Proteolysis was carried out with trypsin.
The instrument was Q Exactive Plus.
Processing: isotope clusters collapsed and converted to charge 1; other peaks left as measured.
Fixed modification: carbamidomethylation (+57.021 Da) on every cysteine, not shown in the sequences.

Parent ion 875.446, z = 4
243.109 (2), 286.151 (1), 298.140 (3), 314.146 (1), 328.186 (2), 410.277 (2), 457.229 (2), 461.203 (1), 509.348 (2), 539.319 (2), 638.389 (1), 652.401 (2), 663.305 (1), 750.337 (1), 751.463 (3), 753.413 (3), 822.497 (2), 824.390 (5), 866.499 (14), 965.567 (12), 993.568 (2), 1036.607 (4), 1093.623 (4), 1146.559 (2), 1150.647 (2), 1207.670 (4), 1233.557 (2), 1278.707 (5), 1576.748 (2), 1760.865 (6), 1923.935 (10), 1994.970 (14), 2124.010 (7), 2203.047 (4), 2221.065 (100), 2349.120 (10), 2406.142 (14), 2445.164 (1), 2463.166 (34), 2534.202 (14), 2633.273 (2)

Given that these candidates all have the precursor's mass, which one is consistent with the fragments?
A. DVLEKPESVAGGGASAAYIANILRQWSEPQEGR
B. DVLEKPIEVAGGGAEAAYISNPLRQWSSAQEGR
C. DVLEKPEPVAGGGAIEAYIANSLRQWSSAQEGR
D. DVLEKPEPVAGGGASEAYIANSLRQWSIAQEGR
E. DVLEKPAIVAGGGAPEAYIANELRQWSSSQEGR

E
Totals of matched b and y ions: 2 for A, 2 for B, 2 for C, 2 for D and 25 for E.

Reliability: 99%
Annotation: 243.109: internal AGGG, 298.140: internal APE, 328.186: b(3), 410.277: internal KPAI, 457.229: b(4), 461.203: internal PEAY, 663.305: y(6), 750.337: y(7), 753.413: b(7), 824.390: y(14)++, 866.499: b(8), 965.567: b(9), 1036.607: b(10), 1093.623: b(11), 1146.559: y(20)++, 1150.647: b(12), 1207.670: b(13), 1278.707: b(14), 1576.748: y(13), 1760.865: y(15), 1923.935: y(16), 1994.970: y(17), 2124.010: y(18), 2203.047: y(19)-H2O, 2221.065: y(19), 2349.120: y(21), 2406.142: y(22), 2445.164: y(23)-H2O, 2463.166: y(23), 2534.202: y(24), 2633.273: y(25)